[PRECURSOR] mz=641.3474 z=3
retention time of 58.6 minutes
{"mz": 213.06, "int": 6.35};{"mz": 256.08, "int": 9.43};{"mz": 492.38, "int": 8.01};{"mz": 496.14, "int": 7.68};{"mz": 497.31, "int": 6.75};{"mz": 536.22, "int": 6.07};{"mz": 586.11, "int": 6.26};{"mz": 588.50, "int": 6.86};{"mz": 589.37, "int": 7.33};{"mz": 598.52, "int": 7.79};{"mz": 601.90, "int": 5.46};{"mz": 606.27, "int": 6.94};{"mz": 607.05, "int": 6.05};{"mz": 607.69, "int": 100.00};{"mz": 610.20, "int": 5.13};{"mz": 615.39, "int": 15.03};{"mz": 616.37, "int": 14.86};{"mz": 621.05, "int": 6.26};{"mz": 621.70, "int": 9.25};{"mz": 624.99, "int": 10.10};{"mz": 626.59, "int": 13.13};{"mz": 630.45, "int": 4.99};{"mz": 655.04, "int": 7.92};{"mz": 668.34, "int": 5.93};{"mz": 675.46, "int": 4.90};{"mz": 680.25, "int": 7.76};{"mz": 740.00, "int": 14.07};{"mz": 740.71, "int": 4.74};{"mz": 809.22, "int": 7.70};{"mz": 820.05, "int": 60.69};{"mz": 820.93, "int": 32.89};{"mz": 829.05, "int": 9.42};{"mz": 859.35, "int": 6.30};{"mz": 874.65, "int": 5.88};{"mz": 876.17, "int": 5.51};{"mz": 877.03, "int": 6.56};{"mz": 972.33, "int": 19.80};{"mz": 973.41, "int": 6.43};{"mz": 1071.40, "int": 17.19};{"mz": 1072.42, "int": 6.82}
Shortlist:
  (cam)-LLC(cam)GLLSDRLHISPDR, 80%
  something else, 20%
Annotation: 256.08 (a2+), 589.37 (y10-H2O++), 598.52 (y10++), 655.04 (y11++), 668.34 (b11++), 740.00 (y13++), 820.05 (y14++), 874.65 (b15++)

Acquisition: Protease: trypsin. Fragmentation: CID. The fragment scans are low resolution (about ±0.5 m/z).